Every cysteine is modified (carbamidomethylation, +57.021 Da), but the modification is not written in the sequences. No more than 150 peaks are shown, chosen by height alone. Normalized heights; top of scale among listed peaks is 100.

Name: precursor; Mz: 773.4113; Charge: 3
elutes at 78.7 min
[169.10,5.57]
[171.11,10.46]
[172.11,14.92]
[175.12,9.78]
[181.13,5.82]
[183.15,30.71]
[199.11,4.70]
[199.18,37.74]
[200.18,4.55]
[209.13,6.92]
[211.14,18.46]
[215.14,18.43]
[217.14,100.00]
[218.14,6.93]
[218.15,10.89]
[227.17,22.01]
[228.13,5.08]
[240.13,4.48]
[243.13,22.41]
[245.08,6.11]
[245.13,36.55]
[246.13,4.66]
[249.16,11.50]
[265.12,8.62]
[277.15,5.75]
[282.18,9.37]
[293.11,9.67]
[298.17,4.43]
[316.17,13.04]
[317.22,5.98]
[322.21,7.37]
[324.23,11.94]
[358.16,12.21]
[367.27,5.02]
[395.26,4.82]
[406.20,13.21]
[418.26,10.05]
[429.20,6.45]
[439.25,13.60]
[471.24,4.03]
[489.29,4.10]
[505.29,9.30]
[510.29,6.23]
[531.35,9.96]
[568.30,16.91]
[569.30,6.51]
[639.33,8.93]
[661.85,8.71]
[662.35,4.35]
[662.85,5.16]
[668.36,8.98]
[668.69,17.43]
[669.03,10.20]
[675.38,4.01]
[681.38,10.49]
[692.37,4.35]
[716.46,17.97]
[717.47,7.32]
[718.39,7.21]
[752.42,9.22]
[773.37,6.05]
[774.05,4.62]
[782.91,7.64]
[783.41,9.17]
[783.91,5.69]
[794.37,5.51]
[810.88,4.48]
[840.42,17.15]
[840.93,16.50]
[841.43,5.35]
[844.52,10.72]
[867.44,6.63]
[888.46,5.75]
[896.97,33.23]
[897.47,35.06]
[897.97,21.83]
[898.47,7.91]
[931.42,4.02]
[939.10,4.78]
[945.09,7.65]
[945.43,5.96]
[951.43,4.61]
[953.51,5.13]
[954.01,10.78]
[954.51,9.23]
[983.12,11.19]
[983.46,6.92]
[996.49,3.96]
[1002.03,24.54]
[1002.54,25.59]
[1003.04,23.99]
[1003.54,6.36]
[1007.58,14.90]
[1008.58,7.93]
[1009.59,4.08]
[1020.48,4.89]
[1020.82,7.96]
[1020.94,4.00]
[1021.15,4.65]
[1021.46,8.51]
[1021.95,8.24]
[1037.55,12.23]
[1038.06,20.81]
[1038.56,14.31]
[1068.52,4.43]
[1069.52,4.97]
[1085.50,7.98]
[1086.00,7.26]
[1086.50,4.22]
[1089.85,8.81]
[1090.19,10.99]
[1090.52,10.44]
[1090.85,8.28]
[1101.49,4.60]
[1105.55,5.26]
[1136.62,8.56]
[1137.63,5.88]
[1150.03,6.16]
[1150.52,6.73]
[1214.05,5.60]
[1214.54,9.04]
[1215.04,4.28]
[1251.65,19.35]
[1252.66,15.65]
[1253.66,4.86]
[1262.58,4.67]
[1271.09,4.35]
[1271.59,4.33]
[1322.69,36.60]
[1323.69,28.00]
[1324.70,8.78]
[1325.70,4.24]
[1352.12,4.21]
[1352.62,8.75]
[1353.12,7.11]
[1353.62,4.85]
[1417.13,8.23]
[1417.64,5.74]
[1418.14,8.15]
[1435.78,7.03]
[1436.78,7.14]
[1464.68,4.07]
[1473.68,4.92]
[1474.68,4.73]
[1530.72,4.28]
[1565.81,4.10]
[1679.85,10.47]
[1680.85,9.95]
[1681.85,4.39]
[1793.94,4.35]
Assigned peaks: y2 218.15, y3 317.22, y4 418.26, y5 531.35, y7 716.46, y8 844.52, y9 1007.58, y10 1136.62, y11 1251.65, y12 1322.69, y12++ 661.85, y13 1435.78, y13++ 718.39, y14++ 782.91, y15 1679.85, y15++ 840.42, y16++ 896.97, y17++ 953.51, y18++ 1002.03, y18+++ 668.36, y19++ 1037.55, b2 245.13, b3 316.17, y16-NH3++ 888.46, a2 217.14, internal-IAP 282.18, internal-PIL 324.23, internal-LDE 358.16, internal-IAPI 395.26, internal-DEIA 429.20, internal-PILD 439.25, internal-ILDE 471.24, internal-PILDE 568.30, internal-PILDEI 681.38, a2 iso1 218.14, b2 iso1 246.13, internal-PILDE iso1 569.30, y12++ iso1 662.35, y12++ iso2 662.85, y18+++ iso1 668.69, y18+++ iso2 669.03, y7 iso1 717.47, y14++ iso1 783.41, y14++ iso2 783.91, y15++ iso1 840.93, y15++ iso2 841.43, y16++ iso1 897.47, y16++ iso2 897.97, y16++ iso3 898.47, y17++ iso1 954.01, y17++ iso2 954.51, y18++ iso1 1002.54, y18++ iso2 1003.04, y18++ iso3 1003.54, y9 iso1 1008.58, y9 iso2 1009.59, y19++ iso1 1038.06, y19++ iso2 1038.56, y10 iso1 1137.63, y11 iso1 1252.66, y11 iso2 1253.66, y12 iso1 1323.69, y12 iso2 1324.70, y12 iso3 1325.70, y13 iso1 1436.78, y15 iso1 1680.85, y15 iso2 1681.85
Plausible peptides:
  MIAPILDEIADEYQGKLTVAK 0.99
Modifications: none
Formula: C104H172N24O33S
Theoretical neutral mass: 2317.2239 Da
Bonds covered: 17 of 20
Observed mass: 2317.212 Da
Residues the ladder does not order: M1-I2, G15-K16, A20-K21

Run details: The peptides result from digestion with trypsin. Acquisition details: instrument Orbitrap Fusion Lumos, fragmentation HCD.